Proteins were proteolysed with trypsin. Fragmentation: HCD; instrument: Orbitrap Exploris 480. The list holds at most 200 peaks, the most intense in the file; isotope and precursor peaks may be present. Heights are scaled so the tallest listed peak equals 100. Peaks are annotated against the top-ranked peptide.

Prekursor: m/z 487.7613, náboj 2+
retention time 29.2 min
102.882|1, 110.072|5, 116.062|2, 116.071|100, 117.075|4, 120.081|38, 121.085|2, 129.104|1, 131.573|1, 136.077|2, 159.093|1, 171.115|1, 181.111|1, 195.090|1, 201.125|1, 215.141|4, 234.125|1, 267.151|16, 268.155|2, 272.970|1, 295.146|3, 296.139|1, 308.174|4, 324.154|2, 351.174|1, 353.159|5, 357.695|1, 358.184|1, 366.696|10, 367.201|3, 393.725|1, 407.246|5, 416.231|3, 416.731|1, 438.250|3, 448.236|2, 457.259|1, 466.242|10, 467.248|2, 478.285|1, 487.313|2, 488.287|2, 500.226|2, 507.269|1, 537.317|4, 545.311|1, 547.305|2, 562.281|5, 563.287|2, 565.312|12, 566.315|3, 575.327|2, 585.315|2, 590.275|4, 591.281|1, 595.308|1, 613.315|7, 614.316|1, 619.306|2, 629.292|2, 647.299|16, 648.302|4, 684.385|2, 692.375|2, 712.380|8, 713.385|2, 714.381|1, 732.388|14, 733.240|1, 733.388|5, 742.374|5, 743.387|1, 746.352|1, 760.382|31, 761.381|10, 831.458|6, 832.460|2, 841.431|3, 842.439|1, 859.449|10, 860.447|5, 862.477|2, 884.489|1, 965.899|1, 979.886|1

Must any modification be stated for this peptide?
No, nothing to report.

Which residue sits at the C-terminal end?
That is proline (P).

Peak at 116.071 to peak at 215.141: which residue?
The difference is 99.070, which corresponds to valine (V), residue mass 99.068.

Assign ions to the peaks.
y1 (116.071); y2 (215.141); b2 (295.146); b5 (590.275); b6 (647.299); b6++ (324.154); b7 (760.382); b8 (859.449); b6-H2O (629.292); b7-H2O (742.374); a2 (267.151); a5 (562.281); a6 (619.306); a7 (732.388); a8 (831.458); GL internal (171.115); HG internal (195.090); SAH internal (296.139); HGL internal (308.174); SAHG internal (353.159); imm. H (110.072); imm. F (120.081); y1 M+1 (117.075); imm. F M+1 (121.085); a2 M+1 (268.155); a5 M+1 (563.287); b5 M+1 (591.281); b6 M+1 (648.302); a7 M+1 (733.388); b7 M+1 (761.381); a8 M+1 (832.460); b8 M+1 (860.447)

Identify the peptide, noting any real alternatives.
  FFSAHGLVP (0.90)

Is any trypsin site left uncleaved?
No site was missed.